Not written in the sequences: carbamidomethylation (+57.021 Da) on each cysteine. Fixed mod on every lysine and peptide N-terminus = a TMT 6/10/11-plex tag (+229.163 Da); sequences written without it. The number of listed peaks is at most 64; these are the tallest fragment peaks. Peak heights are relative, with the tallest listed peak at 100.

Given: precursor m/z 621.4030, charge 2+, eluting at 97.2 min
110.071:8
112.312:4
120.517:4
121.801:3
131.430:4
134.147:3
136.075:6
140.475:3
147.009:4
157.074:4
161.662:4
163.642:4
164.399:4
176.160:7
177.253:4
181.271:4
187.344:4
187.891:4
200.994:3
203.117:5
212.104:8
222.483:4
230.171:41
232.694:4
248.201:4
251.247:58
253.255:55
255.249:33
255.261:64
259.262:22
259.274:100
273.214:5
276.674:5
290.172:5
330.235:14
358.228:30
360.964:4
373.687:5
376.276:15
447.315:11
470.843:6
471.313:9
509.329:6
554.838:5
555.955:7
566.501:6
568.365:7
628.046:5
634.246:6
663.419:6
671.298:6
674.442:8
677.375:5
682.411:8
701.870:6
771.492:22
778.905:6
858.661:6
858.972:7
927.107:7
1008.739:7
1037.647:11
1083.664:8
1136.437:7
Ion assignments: 230.171 cleaved tag | 330.235 a1 | 358.228 b1 | 376.276 y1 | 447.315 y2 | 471.313 b2 | 568.365 b3 | 674.442 y4 | 682.411 b4 | 771.492 y5
ID: QLPNIAK [confident]
Modified residues: only the fixed ones
Matched intensity: 22%
Cleavages seen: 6 of 6
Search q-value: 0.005
Order taken from the database: none

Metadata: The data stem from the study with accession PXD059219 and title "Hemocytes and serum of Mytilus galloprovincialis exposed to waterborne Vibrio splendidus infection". Species: Mytilus galloprovincialis. Conditions of this sample: run type: fraction series; material: hemocytes; tmt mix: 5 control and 5 Vibrio splendidus infected pools; fraction: high pH fraction 7. The enzyme used for digestion was trypsin. Acquisition was done on LTQ Orbitrap Elite.